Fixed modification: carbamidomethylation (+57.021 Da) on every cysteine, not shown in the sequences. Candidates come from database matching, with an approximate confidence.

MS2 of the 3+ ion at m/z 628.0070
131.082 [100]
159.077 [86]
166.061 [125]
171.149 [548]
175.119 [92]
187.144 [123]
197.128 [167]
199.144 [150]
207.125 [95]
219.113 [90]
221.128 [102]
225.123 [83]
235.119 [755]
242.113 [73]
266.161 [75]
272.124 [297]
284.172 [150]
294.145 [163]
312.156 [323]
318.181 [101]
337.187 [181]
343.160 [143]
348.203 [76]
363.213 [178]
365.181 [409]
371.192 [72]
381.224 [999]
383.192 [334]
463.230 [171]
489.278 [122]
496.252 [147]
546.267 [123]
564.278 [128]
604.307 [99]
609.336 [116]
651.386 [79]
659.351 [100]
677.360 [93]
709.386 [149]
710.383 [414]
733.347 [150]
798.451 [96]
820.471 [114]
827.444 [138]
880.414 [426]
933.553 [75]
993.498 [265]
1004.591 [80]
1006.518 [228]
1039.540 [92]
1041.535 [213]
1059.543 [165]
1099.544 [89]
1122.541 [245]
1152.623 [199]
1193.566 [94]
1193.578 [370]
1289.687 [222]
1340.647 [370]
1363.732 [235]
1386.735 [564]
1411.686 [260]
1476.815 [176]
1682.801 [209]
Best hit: (-17.03)-QLSAIPHLDTITIDPHK
Probability correct: 99%
Chemical formula: C85H136N22O26; Mass error: -0.2 ppm; Intensity explained: 38%; Bonds covered: 12 of 16; Precursor neutral mass: 1880.999 Da; Residues whose order the peaks leave open: Q1-L2, I5-P6, D9-T10, H16-K17
Annotated peaks:
mz,ion
284.172,y2
381.224,y3
496.252,y4
609.336,y5
710.383,y6
1039.540,y9
1152.623,y10
1289.687,y11
225.123,b2
312.156,b3
383.192,b4
1059.543,b10
266.161,y2-H2O
363.213,y3-H2O
294.145,b3-H2O
365.181,b4-H2O
1041.535,b10-H2O
197.128,a2
348.203,int(IPH)
463.230,int(PHLD)
564.278,int(PHLDT)
677.360,int(PHLDTI)

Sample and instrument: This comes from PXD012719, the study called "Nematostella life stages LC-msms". Sample: Nematostella vectensis. Enzyme: trypsin. Measured on Q Exactive. Multiply charged fragments may be listed at their singly charged m/z, since the data were charge-deconvoluted.